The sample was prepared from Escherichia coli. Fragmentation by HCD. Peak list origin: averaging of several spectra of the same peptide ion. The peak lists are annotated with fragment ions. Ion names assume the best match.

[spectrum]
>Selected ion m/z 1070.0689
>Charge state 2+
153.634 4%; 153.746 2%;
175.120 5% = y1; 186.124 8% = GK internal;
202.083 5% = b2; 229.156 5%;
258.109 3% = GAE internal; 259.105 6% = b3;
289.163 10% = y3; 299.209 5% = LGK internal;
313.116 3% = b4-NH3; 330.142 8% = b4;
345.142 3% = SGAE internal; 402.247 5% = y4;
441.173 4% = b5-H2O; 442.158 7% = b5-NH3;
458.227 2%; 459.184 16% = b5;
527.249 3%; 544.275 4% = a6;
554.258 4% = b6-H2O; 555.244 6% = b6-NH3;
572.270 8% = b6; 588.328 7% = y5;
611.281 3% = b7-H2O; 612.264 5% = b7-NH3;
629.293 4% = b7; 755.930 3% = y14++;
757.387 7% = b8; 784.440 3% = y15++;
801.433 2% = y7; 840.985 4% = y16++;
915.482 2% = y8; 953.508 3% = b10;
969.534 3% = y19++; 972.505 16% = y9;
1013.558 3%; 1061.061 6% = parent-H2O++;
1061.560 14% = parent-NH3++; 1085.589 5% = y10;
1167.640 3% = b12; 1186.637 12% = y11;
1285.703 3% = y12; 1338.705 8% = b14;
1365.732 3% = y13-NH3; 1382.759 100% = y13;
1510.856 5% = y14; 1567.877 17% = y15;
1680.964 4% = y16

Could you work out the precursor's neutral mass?
Computed: 2138.123 Da. Method: (m/z − 1.00728) × 2.

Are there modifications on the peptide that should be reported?
The answer is no.

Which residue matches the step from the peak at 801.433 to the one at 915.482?
The observed gap, 114.049, agrees with the residue mass of asparagine (N), 114.043.

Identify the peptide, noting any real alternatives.
NSGAELGKPVTIGNNVWIGGR (confidence 0.99)

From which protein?
Maltose O-acetyltransferase (maa, P77791), residues 121 to 141.

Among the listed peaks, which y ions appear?
y1, y3, y4, y5, y7, y8, y9, y10, y11, y12, y13, y14, y15, y16 and y19.